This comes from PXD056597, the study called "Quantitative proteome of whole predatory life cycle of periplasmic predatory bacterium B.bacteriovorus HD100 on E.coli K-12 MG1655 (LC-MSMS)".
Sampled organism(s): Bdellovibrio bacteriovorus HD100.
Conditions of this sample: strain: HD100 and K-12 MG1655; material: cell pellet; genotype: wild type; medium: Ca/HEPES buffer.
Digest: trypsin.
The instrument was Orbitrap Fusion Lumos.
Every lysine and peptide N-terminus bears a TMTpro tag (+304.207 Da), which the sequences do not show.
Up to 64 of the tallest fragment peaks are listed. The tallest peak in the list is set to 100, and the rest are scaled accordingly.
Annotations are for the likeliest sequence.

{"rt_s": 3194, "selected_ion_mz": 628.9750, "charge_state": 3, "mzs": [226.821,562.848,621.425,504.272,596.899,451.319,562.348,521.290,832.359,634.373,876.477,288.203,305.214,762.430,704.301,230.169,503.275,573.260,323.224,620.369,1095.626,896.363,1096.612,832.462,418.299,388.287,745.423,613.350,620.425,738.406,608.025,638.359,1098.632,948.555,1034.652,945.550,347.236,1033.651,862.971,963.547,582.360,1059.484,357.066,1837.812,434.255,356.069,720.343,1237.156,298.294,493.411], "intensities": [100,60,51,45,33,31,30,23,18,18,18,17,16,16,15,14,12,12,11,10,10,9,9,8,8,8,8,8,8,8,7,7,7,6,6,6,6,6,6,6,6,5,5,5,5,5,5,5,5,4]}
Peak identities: 305.214 intact tag | 434.255 b1 | 503.275 b2-H2O | 521.290 b2 | 634.373 b3 | 704.301 y6-CH4SO | 762.430 b4 | 832.359 y7-CH4SO | 876.477 b5 | 896.363 y7 | 1059.484 y9-CH4SO
Shortlist:
* ESLQNIQM[Oxidation]GEMER (prob. 0.65)
* ESLQNIQMGEM[Oxidation]ER (prob. 0.25)
Source protein: Uncharacterized protein (Bd1260, Q6MNJ3) | Protein positions: 43-55 | Organism: Bdellovibrio bacteriovorus